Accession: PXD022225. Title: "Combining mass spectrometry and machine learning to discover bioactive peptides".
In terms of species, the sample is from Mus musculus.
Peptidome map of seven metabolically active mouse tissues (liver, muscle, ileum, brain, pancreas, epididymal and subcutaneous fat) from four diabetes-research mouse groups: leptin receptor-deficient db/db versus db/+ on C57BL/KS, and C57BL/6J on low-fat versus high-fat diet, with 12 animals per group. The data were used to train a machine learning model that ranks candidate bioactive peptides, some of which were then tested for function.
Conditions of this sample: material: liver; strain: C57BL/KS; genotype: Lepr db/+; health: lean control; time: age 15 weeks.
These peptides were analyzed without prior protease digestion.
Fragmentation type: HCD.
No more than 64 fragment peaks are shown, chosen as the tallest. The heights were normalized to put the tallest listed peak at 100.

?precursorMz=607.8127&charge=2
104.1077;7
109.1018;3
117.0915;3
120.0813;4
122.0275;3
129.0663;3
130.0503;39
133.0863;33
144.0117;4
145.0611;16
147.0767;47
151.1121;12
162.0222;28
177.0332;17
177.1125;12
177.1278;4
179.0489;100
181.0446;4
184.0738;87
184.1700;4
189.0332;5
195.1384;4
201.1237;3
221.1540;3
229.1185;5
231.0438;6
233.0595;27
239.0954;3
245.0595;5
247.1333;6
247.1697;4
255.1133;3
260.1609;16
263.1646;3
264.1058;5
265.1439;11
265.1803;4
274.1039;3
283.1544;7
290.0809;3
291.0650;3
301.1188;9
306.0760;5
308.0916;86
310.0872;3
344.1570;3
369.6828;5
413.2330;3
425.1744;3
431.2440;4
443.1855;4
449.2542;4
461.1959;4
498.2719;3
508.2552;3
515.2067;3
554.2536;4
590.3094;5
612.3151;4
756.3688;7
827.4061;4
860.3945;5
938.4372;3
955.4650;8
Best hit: NPFGPVSGAQIQ 0.90
PTMs: none
Theoretical neutral mass: 1213.6091 Da
Explained intensity: 18%
Backbone bonds with an ion: 5 of 11
Protein match: Phosphatidylinositol-binding clathrin assembly protein (Picalm, Q7M6Y3)
Protein's organism: Mus musculus
Measured neutral mass: 1213.611 Da
What each peak is:
y1 +Q 147.0767
y2 +I 260.1609
b6 612.3151
b8 +SG 756.3688
b9 +A 827.4061
b10 +Q 955.4650
y1-H2O 129.0663
y1-NH3 130.0503
b10-NH3 938.4372
imm(F) 120.0813